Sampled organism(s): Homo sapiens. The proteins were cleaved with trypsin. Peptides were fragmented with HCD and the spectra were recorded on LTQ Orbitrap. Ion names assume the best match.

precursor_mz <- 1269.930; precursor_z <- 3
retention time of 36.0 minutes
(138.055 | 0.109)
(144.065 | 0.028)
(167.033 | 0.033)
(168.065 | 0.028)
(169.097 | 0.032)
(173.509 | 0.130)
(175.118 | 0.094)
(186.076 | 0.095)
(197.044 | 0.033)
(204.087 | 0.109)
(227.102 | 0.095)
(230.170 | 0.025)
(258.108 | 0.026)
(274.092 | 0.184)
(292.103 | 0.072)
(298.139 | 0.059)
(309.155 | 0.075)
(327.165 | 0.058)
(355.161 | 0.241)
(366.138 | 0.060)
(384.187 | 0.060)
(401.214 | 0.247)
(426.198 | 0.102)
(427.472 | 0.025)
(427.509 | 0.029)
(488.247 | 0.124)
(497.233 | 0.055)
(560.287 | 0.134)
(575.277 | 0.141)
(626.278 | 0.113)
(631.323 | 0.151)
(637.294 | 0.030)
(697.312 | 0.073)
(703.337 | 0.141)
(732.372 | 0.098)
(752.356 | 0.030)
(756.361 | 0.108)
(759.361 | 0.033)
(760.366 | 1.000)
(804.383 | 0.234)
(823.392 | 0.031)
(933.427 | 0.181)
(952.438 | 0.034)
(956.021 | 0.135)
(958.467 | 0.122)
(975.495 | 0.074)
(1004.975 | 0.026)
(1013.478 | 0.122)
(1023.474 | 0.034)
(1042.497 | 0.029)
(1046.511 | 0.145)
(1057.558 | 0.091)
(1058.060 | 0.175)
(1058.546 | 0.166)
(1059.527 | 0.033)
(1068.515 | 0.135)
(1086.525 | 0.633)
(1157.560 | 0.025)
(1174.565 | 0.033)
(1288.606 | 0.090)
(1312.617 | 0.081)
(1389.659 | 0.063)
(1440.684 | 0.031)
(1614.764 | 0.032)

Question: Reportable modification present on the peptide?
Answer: Yes, specifically a TMT 6/10/11-plex tag on the N-terminus.

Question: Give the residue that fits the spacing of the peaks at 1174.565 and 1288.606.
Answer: Spacing 114.041 -> asparagine (N), residue mass 114.043.

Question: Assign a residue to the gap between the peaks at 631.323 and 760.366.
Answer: A gap of 129.043 fits glutamate (E), residue mass 129.043.

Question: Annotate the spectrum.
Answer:
| m/z | ion |
|---|---|
| 175.118 | y(1) +R |
| 401.214 | y(3) +PE |
| 488.247 | y(4) +S |
| 575.277 | y(5) +S |
| 703.337 | y(7) +GA |
| 804.383 | y(8) +T |
| 933.427 | y(9) +E |
| 1046.511 | y(10) +L |
| 1174.565 | y(11) +Q |
| 1288.606 | y(12) +N |
| 1389.659 | y(13) +T |
| 759.361 | y(14)++ +Q |
| 1614.764 | y(15) +P |
| 1013.478 | y(20)++ |
| 560.287 | b(3) +[TMT6plex]-DSQ |
| 631.323 | b(4) +A |
| 760.366 | b(5) +E |
| 958.467 | b(7) +PT |
| 1086.525 | b(8) +Q |
| 1312.617 | b(10) +PE |
| 1440.684 | b(11) +Q |
| 384.187 | y(3)-NH3 |
| 1068.515 | b(8)-H2O |
| 732.372 | a(5) |
| 169.097 | internal-AP |
| 227.102 | internal-EP |
| 258.108 | internal-EQ |
| 298.139 | internal-AEP |
| 309.155 | internal-PTQ-H2O |
| 327.165 | internal-PTQ |
| 355.161 | internal-QPE |
| 426.198 | internal-QAEP |
| 497.233 | internal-PEQAA |
| 626.278 | internal-PEQAAE |
| 230.170 | intact tag |

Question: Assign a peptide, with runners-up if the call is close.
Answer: [TMT6plex]-DSQAEPTQPEQAAEAPAEGGPQTNQLETGASSPER, probability 99%

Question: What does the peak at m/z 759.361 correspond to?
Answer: The peak at m/z 759.361 is y(14)++: the last 14 residues (QTNQLETGASSPER), charge 2+.

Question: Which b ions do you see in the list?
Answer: b3, b4, b5, b7, b8, b10 and b11.

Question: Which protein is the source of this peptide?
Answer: Zinc finger and BTB domain-containing protein 20 (ZBTB20, Q9HC78), residues 401 to 435.